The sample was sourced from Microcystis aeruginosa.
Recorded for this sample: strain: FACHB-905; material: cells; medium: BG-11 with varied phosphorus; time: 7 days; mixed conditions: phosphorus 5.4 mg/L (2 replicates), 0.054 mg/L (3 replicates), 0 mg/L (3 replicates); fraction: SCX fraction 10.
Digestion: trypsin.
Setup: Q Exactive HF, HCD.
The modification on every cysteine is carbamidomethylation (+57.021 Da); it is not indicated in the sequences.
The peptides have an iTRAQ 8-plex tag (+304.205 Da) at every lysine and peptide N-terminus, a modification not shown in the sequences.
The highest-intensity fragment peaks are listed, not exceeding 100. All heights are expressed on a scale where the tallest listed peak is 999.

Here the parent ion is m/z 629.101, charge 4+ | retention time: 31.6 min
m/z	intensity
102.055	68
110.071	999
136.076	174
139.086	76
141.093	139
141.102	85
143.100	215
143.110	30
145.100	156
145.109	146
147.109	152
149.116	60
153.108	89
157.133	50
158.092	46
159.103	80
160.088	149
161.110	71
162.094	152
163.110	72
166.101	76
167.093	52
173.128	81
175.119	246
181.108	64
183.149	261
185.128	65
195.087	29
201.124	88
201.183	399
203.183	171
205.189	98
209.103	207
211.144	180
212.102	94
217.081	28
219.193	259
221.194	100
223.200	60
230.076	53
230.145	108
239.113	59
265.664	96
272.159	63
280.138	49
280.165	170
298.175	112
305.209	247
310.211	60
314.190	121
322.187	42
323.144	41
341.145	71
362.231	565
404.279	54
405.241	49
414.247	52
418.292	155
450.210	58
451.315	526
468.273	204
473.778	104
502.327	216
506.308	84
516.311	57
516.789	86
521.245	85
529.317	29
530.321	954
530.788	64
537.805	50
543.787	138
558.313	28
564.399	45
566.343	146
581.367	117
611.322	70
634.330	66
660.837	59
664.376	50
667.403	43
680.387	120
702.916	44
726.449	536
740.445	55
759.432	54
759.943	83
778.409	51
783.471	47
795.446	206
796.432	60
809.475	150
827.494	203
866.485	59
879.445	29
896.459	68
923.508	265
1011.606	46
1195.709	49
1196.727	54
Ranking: {"GPAPLSLALAHANVTDNDK isolated at M+1": "85%"}
Modifications: only the fixed ones | Calculated monoisotopic mass: 2511.3907 Da | Share of listed intensity explained: 38% | Organism: Microcystis aeruginosa | Observed mass: 2512.375 Da (M+1 peak) | Order not shown by the fragments: P2-A3, P4-L5, L7-A8, L9-A10, H11-N13, T15-D16
Peak annotations:
ion	m/z
immonium H	110.071
int. SLA	272.159
int. AHA	280.138
int. PLS-H2O	280.165
int. PLS	298.175
tag ion	305.209
int. LAH	322.187
int. HAN	323.144
b1	362.231
y1	451.315
a3	502.327
b3	530.321
y2	566.343
y3	680.387
b5	740.445
b13 2+	759.432
y12-NH3 2+	778.409
b6-H2O	809.475
b6	827.494
y5-NH3	879.445
y5	896.459
b8	1011.606
b10	1195.709